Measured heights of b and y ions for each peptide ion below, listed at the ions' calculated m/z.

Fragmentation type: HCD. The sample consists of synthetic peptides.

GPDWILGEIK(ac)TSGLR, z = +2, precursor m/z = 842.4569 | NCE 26
	(155.081 200) [b2]
	(175.119 300) [y1]
	(270.108 1500) [b3]
	(288.203 100) [y2]
	(345.224 500) [y3]
	(432.257 700) [y4]
	(456.188 2300) [b4]
	(533.304 1300) [y5]
	(558.325 100) [y10++]
	(569.272 3601) [b5]
	(682.356 2600) [b6]
	(703.410 1899) [y6]
	(707.906 300) [y12++]
	(739.377 400) [b7]
	(813.946 200) [y14++]
	(816.494 1899) [y7]
	(868.420 600) [b8]
	(945.536 1600) [y8]
	(981.504 400) [b9]
	(1002.558 10000) [y9]
	(1115.642 9502) [y10]
	(1151.609 300) [b10]
	(1228.726 2700) [y11]
	(1252.657 100) [b11]
	(1414.805 400) [y12]
	(1529.832 400) [y13]

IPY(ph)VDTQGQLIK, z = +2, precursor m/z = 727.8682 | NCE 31
	(147.113 500) [y1]
	(211.144 300) [b2]
	(260.197 500) [y2]
	(373.281 200) [y3]
	(454.174 400) [b3]
	(553.242 200) [b4]
	(558.361 300) [y5]
	(668.269 300) [b5]
	(671.326 10000) [y11++]
	(686.420 200) [y6]
	(787.467 500) [y7]
	(897.375 300) [b7]
	(902.494 600) [y8]
	(954.397 100) [b8]
	(1001.563 700) [y9]
	(1082.455 800) [b9]
	(1195.539 400) [b10]
	(1244.592 700) [y10]
	(1308.624 100) [b11]
	(1341.645 300) [y11]

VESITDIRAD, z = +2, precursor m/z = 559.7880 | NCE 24
	(205.082 200) [y2]
	(229.118 9102) [b2]
	(316.150 2600) [b3]
	(345.674 100) [y6++]
	(361.183 900) [y3]
	(429.234 600) [b4]
	(445.733 600) [y8++]
	(457.751 200) [b8++]
	(474.267 2000) [y4]
	(493.269 300) [b9++]
	(510.254 400) [y9++]
	(530.282 300) [b5]
	(589.294 1899) [y5]
	(645.309 200) [b6]
	(690.342 6499) [y6]
	(803.426 1500) [y7]
	(890.458 10000) [y8]
	(914.494 100) [b8]
	(1019.500 800) [y9]

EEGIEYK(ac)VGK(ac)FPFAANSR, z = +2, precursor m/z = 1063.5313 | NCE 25
	(175.119 300) [y1]
	(259.092 200) [b2]
	(262.151 700) [y2]
	(316.114 700) [b3]
	(376.194 1500) [y3]
	(429.198 600) [b4]
	(447.231 1899) [y4]
	(518.268 1400) [y5]
	(558.241 700) [b5]
	(665.337 400) [y6]
	(721.304 900) [b6]
	(762.389 9600) [y7]
	(784.915 500) [y13++]
	(849.436 300) [y14++]
	(891.409 1801) [b7]
	(909.458 5898) [y8]
	(934.489 200) [y16++]
	(990.478 2100) [b8]
	(1047.499 400) [b9]
	(1079.563 1400) [y9]
	(1136.585 10000) [y10]
	(1217.605 1400) [b10]
	(1235.653 4700) [y11]
	(1364.673 1200) [b11]
	(1405.759 1700) [y12]
	(1568.822 1300) [y13]
	(1608.794 100) [b13]
	(1679.832 200) [b14]
	(1697.865 700) [y14]

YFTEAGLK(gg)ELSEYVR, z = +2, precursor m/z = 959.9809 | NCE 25
	(175.119 2400) [y1]
	(274.187 1100) [y2]
	(311.139 2500) [b2]
	(412.187 1000) [b3]
	(437.251 1899) [y3]
	(541.229 1500) [b4]
	(566.293 1600) [y4]
	(612.266 2000) [b5]
	(653.325 4700) [y5]
	(669.288 900) [b6]
	(689.870 1400) [y11++]
	(754.391 2400) [y12++]
	(766.409 2900) [y6]
	(782.372 1300) [b7]
	(804.915 6299) [y13++]
	(878.449 1600) [y14++]
	(895.452 6001) [y7]
	(1024.510 2300) [b8]
	(1137.590 6401) [y8]
	(1153.552 1200) [b9]
	(1250.674 1899) [y9]
	(1266.636 1700) [b10]
	(1307.695 10000) [y10]
	(1353.668 600) [b11]
	(1378.733 4299) [y11]
	(1482.711 500) [b12]
	(1507.775 1100) [y12]
	(1744.843 600) [b14]

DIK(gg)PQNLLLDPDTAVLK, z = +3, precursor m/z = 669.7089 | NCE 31
	(147.113 600) [y1]
	(229.118 1801) [b2]
	(260.197 500) [y2]
	(359.265 600) [y3]
	(372.219 2900) [y7++]
	(405.709 700) [b6++]
	(429.732 300) [y8++]
	(430.302 400) [y4]
	(462.251 1100) [b7++]
	(471.256 4199) [b3]
	(518.793 600) [b8++]
	(531.350 1200) [y5]
	(646.377 600) [y6]
	(696.367 1000) [b5]
	(743.430 10000) [y7]
	(768.935 1100) [y14++]
	(810.410 2000) [b6]
	(858.457 5801) [y8]
	(890.004 1500) [y15++]
	(923.495 3000) [b7]
	(971.541 6899) [y9]
	(1036.579 1801) [b8]
	(1084.625 2200) [y10]
	(1197.709 200) [y11]
	(1311.752 200) [y12]

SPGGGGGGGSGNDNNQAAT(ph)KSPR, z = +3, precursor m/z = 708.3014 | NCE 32
	(185.092 5617) [b2]
	(242.114 4563) [b3]
	(272.172 5968) [y2]
	(299.135 3333) [b4]
	(356.156 2808) [b5]
	(359.204 7545) [y3]
	(487.299 3333) [y4]
	(527.221 1229) [b8]
	(583.769 2106) [y10++]
	(641.283 3160) [y11++]
	(770.331 2633) [y14++]
	(798.842 3685) [y15++]
	(810.387 1580) [y7]
	(827.352 4036) [y16++]
	(855.863 3685) [y17++]
	(884.374 6667) [y18++]
	(912.885 5793) [y19++]
	(941.395 5090) [y20++]
	(957.366 1930) [b13]
	(969.906 10000) [y21++]
	(1166.531 1580) [y10]

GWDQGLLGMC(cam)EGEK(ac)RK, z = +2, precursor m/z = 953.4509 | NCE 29
	(147.113 200) [y1]
	(244.108 2700) [b2]
	(303.214 600) [y2]
	(359.135 1300) [b3]
	(473.319 1400) [y3]
	(487.194 200) [b4]
	(544.215 600) [b5]
	(625.305 700) [y10++]
	(657.299 900) [b6]
	(659.383 1500) [y5]
	(681.847 400) [y11++]
	(710.358 1300) [y12++]
	(770.383 900) [b7]
	(774.387 1801) [y13++]
	(788.426 800) [y6]
	(827.405 300) [b8]
	(831.901 1700) [y14++]
	(948.457 2600) [y7]
	(1079.497 1400) [y8]
	(1136.519 10000) [y9]
	(1249.603 4800) [y10]
	(1362.687 800) [y11]
	(1419.708 2100) [y12]
	(1662.794 200) [y14]

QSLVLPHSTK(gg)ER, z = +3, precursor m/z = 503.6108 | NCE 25
	(175.119 200) [y1]
	(216.098 500) [b2]
	(329.182 200) [b3]
	(436.223 3799) [y6++]
	(484.749 9502) [y7++]
	(541.291 10000) [y8++]
	(546.299 200) [y3]
	(590.825 3799) [y9++]
	(647.367 2700) [y10++]
	(690.883 1400) [y11++]
	(734.379 2200) [y5]
	(871.438 700) [y6]
	(968.491 900) [y7]

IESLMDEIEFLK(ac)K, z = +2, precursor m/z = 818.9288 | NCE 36
	(147.113 1400) [y1]
	(243.134 10000) [b2]
	(317.218 9199) [y2]
	(330.166 6099) [b3]
	(430.302 3799) [y3]
	(443.250 200) [b4]
	(577.371 4800) [y4]
	(689.317 500) [b6]
	(706.413 3201) [y5]
	(818.360 800) [b7]
	(819.497 2200) [y6]
	(948.540 1100) [y7]
	(1063.567 3501) [y8]
	(1194.608 3101) [y9]
	(1307.692 600) [y10]
	(1394.724 800) [y11]

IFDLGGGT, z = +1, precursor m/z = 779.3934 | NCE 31
	(177.087 300) [y2]
	(261.160 1700) [b2]
	(291.130 500) [y4]
	(376.187 10000) [b3]
	(404.214 700) [y5]
	(489.271 300) [b4]
	(519.241 300) [y6]
	(546.292 300) [b5]
	(603.314 200) [b6]
	(660.335 200) [b7]

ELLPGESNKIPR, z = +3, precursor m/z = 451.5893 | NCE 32
	(175.119 600) [y1]
	(243.134 1100) [b2]
	(272.172 2100) [y2]
	(357.716 300) [y6++]
	(385.256 800) [y3]
	(422.238 300) [y7++]
	(450.749 1899) [y8++]
	(499.275 10000) [y9++]
	(513.351 500) [y4]
	(555.817 900) [y10++]
	(627.394 500) [y5]
	(714.426 1200) [y6]
	(843.468 600) [y7]
	(900.490 1801) [y8]
	(997.543 200) [y9]

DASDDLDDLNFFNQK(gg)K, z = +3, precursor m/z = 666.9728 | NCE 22
	(147.113 200) [y1]
	(187.071 2700) [b2]
	(274.103 700) [b3]
	(389.130 200) [b4]
	(389.251 100) [y2]
	(463.248 200) [y6++]
	(504.157 200) [b5]
	(517.309 200) [y3]
	(520.270 200) [y7++]
	(576.812 200) [y8++]
	(631.352 600) [y4]
	(634.325 200) [y9++]
	(691.839 1200) [y10++]
	(748.381 1000) [y11++]
	(778.421 700) [y5]
	(805.894 1801) [y12++]
	(847.295 200) [b8]
	(863.408 3000) [y13++]
	(906.924 10000) [y14++]
	(925.489 400) [y6]
	(960.379 100) [b9]
	(1039.532 400) [y7]
	(1074.422 100) [b10]
	(1152.616 100) [y8]